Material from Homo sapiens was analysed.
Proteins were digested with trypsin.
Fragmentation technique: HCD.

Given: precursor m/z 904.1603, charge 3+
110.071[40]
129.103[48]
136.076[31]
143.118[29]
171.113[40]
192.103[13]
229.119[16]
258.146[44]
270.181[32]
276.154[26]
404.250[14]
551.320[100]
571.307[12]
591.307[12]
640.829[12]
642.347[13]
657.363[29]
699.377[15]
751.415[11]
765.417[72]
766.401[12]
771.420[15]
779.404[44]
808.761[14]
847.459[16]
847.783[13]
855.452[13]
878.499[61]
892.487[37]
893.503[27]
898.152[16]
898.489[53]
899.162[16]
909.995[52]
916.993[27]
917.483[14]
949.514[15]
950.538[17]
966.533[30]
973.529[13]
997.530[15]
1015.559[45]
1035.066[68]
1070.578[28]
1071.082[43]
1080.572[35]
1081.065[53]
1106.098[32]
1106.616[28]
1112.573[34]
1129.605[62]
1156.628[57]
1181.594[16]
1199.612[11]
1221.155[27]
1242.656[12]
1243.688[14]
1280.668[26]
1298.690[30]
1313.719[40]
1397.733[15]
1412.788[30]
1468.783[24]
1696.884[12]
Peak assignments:
y(2) +EK 276.15
y(3) +K 404.25
y(4) +F 551.32
y(6) +VD 765.42
y(7) +I 878.50
y(8) +H 1015.56
y(9) +N 1129.61
y(11) +AI 1313.72
y(11)(2+) 657.36
y(12) +V 1412.79
y(16)(2+) 910.00
y(17)(2+) +L 966.53
y(18)(2+) +H 1035.07
y(19)(2+) +A 1070.58
y(20)(2+) +A 1106.10
y(21)(2+) +T 1156.63
y(22)(2+) +E 1221.16
y(23)(3+) +V 847.46
b(2) +GL 171.11
b(3) +V 270.18
b(6) +ETA 571.31
b(7) +A 642.35
b(8) +H 779.40
b(9) +L 892.49
b(10) +G 949.51
b(11) +Y 1112.57
b(12) +S 1199.61
b(13) +V 1298.69
b(14) +V 1397.73
b(14)(2+) 699.38
b(15) +A 1468.78
b(18)(2+) +INH 916.99
b(19)(2+) +I 973.53
b(21)(2+) +VD 1080.57
y(1)-H2O 129.10
y(2)-H2O 258.15
b(12)-H2O 1181.59
b(12)-H2O(2+) 591.31
b(13)-H2O 1280.67
b(13)-H2O(2+) 640.83
a(2) 143.12
a(8) 751.42
parent-H2O(3+) 898.15
parent-NH3(3+) 898.49
int VE 229.12
imm(H) 110.07
imm(Y) 136.08
y(19)(2+) M+1 1071.08
b(21)(2+) M+1 1081.07
Best candidate: GLVETAAHLGYSVVAINHIVDFKEK
Confidence: firm, 99%
Runners-up: none
Modified residues: none
Molecular formula: C124H196N32O36
Calculated monoisotopic mass: 2709.4490 Da
Precursor error: +3.7 ppm
Share of listed intensity explained: 88%
Backbone bonds with an ion: 21 of 24
Source protein: Ribonuclease P protein subunit p30 (RPP30, P78346)
Residues: 20-44
Observed mass: 2709.459 Da